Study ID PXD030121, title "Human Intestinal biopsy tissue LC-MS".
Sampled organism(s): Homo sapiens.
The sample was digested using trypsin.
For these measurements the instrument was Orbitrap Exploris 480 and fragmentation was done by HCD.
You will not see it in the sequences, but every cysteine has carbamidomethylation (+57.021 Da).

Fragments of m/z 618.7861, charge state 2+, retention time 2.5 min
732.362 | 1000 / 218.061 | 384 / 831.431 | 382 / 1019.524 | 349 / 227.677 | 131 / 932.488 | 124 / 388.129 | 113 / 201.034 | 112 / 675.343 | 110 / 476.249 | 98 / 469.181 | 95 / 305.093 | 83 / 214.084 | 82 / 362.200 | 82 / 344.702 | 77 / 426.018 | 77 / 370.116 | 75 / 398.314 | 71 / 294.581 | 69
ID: GCSTVGAQNSQK - near certain
Formula: C47H81N17O20S
Calculated monoisotopic mass: 1235.5564 Da
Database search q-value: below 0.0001
Organism: Homo sapiens
Assignments: 218.061 -> b2; 305.093 -> b3; 362.200 -> y3; 388.129 -> b4-H2O; 476.249 -> y4; 675.343 -> y6; 732.362 -> y7; 831.431 -> y8; 932.488 -> y9; 1019.524 -> y10